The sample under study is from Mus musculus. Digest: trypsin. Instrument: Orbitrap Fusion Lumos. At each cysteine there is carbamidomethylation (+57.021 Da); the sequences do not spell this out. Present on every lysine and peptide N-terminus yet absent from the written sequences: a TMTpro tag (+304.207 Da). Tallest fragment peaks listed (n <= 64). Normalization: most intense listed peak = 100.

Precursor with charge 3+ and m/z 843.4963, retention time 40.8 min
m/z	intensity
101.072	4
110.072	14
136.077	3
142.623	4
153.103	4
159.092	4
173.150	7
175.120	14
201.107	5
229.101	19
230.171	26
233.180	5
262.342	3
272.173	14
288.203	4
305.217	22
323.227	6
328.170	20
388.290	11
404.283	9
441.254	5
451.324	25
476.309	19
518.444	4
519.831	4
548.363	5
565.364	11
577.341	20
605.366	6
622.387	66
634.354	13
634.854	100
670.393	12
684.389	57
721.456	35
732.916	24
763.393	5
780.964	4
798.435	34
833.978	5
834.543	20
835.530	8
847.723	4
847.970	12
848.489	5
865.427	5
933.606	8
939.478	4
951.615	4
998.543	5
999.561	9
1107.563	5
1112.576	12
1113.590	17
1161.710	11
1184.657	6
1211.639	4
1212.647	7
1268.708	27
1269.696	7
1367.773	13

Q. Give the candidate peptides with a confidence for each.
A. VKDSDDVPMVLVGNK
Probability: 0.99

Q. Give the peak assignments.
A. b6++ at 634.854 | y3 at 622.387 | b7++ at 684.389 | y4 at 721.456 | b9++ at 798.435 | b6 at 1268.708 | y1 at 451.324 | b8++ at 732.916 | intact tag at 305.217 | b5++ at 577.341 | y5 at 834.543 | int(VPM) at 328.170 | b3++ at 476.309 | int(PM) at 229.101 | b7 at 1367.773 | b10++ at 847.970 | y8 at 1161.710 | y2 at 565.364 | b1 at 404.283 | y6 at 933.606 | y3-NH3 at 605.366 | int(PM-CO) at 201.107 | int(PMVL) at 441.254 | b4++ at 519.831 | b3 at 951.615

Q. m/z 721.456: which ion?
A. m/z 721.456 corresponds to y4, i.e. the last 4 residues (VGNK), charge 1+.

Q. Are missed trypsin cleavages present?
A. It contains 1, located after K2.

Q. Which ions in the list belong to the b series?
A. b1, b3, b4, b5, b6, b7, b8, b9 and b10.